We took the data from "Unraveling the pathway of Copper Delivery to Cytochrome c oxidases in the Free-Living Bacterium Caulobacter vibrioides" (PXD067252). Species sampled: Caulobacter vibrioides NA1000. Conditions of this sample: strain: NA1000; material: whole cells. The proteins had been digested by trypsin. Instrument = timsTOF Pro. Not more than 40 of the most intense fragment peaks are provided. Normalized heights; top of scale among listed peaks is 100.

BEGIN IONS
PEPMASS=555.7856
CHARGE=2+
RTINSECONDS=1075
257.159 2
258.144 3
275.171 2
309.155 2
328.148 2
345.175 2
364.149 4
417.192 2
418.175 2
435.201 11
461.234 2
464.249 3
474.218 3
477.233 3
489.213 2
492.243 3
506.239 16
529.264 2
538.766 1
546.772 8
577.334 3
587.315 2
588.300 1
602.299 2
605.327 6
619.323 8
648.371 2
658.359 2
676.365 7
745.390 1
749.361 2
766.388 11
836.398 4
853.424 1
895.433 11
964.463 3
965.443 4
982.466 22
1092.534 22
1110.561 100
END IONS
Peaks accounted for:
m/z 257.16: y2-H2O
m/z 258.14: y2-NH3
m/z 275.17: y2
m/z 328.15: b3-NH3
m/z 345.18: b3
m/z 364.15: int(SEF)
m/z 417.19: y3-H2O
m/z 418.18: y3-NH3
m/z 435.20: y3
m/z 464.25: a4
m/z 474.22: b8-NH3^2+
m/z 477.23: int(SEFL)
m/z 489.21: y4-NH3
m/z 492.24: b4
m/z 506.24: y4
m/z 546.77: parent-H2O^2+
m/z 577.33: a5
m/z 587.32: b5-H2O
m/z 588.30: b5-NH3
m/z 602.30: y5-NH3
m/z 605.33: b5
m/z 619.32: y5
m/z 648.37: a6
m/z 658.36: b6-H2O
m/z 676.37: b6
m/z 749.36: y6-NH3
m/z 766.39: y6
m/z 836.40: b7
m/z 895.43: y7
m/z 964.46: b8
m/z 965.44: y8-NH3
m/z 982.47: y8
m/z 1110.56: parent
Peptide: KSEFLAC(+57.02)QK (99%)
Formula: C48H79N13O15S; Calculated mass: 1109.5539 Da; Mass error: +2.4 ppm; Bonds covered: 8 of 8; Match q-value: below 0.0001; From protein: Phosphate-binding protein (CCNA_01583, A0A0H3C9T4); Location: 89-97; Species: Caulobacter vibrioides; Neutral mass: 1109.557 Da; Order taken from the database: none